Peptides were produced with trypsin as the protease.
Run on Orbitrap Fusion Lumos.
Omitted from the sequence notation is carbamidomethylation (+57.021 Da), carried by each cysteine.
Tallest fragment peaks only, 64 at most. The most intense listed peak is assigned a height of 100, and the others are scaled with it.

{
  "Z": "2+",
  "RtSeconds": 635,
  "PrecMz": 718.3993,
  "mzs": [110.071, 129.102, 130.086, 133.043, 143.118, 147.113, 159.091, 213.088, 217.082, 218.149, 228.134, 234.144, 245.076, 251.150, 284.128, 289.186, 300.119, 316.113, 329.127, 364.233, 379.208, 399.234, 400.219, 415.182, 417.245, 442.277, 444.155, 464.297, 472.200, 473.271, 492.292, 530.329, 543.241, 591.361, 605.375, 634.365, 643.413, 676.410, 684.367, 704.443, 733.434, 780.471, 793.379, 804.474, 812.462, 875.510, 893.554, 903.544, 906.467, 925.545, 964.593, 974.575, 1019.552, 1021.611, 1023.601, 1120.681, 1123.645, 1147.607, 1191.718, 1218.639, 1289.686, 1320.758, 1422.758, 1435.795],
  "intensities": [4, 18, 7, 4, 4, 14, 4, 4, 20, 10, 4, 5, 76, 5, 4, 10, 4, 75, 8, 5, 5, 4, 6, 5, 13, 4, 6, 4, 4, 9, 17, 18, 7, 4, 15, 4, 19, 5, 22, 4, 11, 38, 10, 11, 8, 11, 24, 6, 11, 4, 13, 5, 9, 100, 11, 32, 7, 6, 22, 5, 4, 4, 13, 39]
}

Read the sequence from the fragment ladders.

The precursor sits at m/z 718.3993 with charge 2+, so the neutral mass is 1434.784 Da.

Reading from the C-terminal end, the y series starts at water plus a proton (19.018):
y1 147.113: +128.095 = K
y2 218.149: +71.036 = A
y3 289.186: +71.037 = A
y4 417.245: +128.059 = Q
y5 530.329: +113.084 = L/I
y6 643.413: +113.084 = L/I
y7 780.471: +137.058 = H
y8 893.554: +113.083 = L/I
y9 964.593: +71.039 = A
y10 1021.611: +57.018 = G
y11 1120.681: +99.070 = V
y12 1191.718: +71.037 = A
y13 1320.758: +129.040 = E
From the final y ion to the full peptide (MH+): 115.03 = D

b ions read from the N-terminal end; the starting point is a proton (1.007):
b2 245.076: +244.069 = possibly D + E, or M(+15.99) + P
b3 316.113: +71.037 = A
b4 415.182: +99.069 = V
b5 472.200: +57.018 = G
b6 543.241: +71.041 = A
b8 793.379: +250.138 = possibly H + L/I
b9 906.467: +113.088 = L/I
b10 1019.552: +113.085 = L/I
b11 1147.607: +128.055 = Q
b12 1218.639: +71.032 = A
b13 1289.686: +71.047 = A
From the final b ion to the full peptide (MH+, water subtracted): 128.09 = K

The peptide matched here is DEAVGALHLIQAAK; its mass is calculated as 1434.783 Da. The steps do not tell L from I, so the letters chosen there are not shown by the ladders.

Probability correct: 0.99
Labelled peaks: 110.071 (immonium H) | 129.102 (y1-H2O) | 130.086 (y1-NH3) | 147.113 (y1) | 217.082 (a2) | 218.149 (y2) | 228.134 (AVG internal) | 245.076 (b2) | 251.150 (LH internal) | 289.186 (y3) | 316.113 (b3) | 364.233 (LHL internal) | 379.208 (GALH internal) | 399.234 (y4-H2O) | 400.219 (y4-NH3) | 415.182 (b4) | 417.245 (y4) | 472.200 (b5) | 492.292 (HLIQ internal) | 530.329 (y5) | 543.241 (b6) | 643.413 (y6) | 780.471 (y7) | 793.379 (b8) | 893.554 (y8) | 906.467 (b9) | 964.593 (y9) | 1019.552 (b10) | 1021.611 (y10) | 1120.681 (y11) | 1147.607 (b11) | 1191.718 (y12) | 1218.639 (b12) | 1289.686 (b13) | 1320.758 (y13) | 1435.795 (precursor)